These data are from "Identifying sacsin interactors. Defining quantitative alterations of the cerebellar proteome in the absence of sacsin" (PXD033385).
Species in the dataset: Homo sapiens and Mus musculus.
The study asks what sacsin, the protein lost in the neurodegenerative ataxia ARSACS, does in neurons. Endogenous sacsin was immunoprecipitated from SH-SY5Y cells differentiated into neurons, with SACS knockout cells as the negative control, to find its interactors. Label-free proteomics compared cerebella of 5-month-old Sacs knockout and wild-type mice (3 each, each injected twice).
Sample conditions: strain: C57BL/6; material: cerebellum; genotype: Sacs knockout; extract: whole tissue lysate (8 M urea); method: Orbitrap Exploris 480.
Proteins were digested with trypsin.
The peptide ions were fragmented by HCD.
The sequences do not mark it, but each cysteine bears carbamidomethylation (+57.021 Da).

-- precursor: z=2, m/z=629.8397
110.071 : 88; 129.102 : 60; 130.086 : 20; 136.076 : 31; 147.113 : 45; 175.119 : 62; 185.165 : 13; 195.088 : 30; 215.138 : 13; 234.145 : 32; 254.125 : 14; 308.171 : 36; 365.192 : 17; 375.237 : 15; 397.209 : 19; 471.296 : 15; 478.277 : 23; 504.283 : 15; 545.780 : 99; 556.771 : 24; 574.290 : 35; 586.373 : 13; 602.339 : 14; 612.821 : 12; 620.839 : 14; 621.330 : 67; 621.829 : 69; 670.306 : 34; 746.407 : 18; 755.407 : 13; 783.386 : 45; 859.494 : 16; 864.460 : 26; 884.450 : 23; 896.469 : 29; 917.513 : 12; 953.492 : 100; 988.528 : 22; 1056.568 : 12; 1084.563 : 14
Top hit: NREILEESLR
ID confidence: 99%
Molecular formula: C52H91N17O19
Calculated monoisotopic mass: 1257.6677 Da
Mass error: -2.3 ppm
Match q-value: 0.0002
Observed mass: 1257.665 Da
Matched peaks: 621.829: precursor-17^2+ iso1, 621.330: precursor-17^2+, 175.119: y1, 884.450: b7, 988.528: y8, 746.407: y6, 365.192: y6-17^2+, 859.494: y7, 375.237: y3, 504.283: y4, 620.839: precursor-18^2+, 1084.563: b9, 254.125: b2-17, 755.407: b6, 1056.568: a9